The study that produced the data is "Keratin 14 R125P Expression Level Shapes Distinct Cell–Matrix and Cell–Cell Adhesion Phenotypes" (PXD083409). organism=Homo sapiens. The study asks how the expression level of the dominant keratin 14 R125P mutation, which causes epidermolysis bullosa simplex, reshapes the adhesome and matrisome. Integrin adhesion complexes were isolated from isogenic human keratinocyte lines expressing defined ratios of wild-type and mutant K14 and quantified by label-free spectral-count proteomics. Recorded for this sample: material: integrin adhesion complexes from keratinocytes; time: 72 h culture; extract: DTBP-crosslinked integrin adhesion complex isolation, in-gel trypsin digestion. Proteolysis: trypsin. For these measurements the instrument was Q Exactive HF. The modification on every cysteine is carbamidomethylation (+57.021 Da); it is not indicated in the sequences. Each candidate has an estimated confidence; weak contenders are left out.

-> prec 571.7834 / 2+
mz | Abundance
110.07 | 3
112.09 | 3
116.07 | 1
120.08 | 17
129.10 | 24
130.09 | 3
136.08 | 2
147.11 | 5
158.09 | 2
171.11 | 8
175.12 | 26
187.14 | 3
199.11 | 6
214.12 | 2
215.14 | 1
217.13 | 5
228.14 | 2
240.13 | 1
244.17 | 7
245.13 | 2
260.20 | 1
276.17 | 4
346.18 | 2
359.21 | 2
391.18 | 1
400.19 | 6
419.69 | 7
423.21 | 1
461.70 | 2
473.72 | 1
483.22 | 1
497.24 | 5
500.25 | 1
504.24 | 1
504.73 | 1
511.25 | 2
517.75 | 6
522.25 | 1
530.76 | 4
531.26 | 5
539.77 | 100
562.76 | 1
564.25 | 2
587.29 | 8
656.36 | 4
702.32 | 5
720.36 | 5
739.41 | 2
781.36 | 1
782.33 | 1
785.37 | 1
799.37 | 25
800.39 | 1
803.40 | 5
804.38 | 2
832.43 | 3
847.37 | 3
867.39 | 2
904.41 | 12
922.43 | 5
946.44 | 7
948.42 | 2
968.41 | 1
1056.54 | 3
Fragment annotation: {"120.08": "imm. F", "129.10": "y1-H2O", "130.09": "y1-NH3", "147.11": "y1", "260.20": "y2", "276.17": "b2", "359.21": "b3-CH4SO", "423.21": "b3", "656.36": "y6-CH4SO", "720.36": "y6", "803.40": "y7-CH4SO", "867.39": "y7"}
Peptide matches:
1. FKM[+15.9949]PEM[+15.9949]SIK (fairly confident, 90%)
PTMs: oxidation on M3 and oxidation on M6 | Formula: C50H83N11O15S2 | Calculated mass: 1141.5512 Da | Precursor error: +1.0 ppm | Explained intensity: 19% | Cleavages seen: 4 of 8 | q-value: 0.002 | Taxon: Homo sapiens